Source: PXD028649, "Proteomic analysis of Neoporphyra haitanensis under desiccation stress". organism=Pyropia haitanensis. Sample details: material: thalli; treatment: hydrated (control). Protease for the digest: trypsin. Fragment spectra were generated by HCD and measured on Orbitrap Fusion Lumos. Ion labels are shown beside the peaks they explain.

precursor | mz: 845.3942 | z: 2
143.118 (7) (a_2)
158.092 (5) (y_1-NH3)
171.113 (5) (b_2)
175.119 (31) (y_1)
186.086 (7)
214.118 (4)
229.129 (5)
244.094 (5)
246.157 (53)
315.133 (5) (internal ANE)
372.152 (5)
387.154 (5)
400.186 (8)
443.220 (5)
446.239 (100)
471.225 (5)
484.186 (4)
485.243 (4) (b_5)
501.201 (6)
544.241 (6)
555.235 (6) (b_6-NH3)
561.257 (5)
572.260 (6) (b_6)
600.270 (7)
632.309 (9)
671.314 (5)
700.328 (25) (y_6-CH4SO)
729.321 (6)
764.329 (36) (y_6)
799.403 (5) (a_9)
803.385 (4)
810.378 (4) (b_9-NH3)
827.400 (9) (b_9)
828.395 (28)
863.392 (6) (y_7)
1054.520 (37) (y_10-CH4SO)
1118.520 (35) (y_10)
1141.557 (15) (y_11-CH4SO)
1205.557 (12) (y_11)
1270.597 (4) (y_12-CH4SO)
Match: AVANESPSAVPSM(+15.99)EER (probable, 85%)
Modified residues: oxidation on M13 | Chemical formula: C68H112N20O28S | Calculated mass: 1688.7676 Da | Mass error: +3.7 ppm | Matched intensity: 48% | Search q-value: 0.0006 | From protein: Uncharacterized protein (I4F81_004533, A0ACC3BWP6) | Precursor neutral mass: 1688.774 Da | Residues the ladder does not order: A1-V2, A3-E5, P7-A9, P11-E15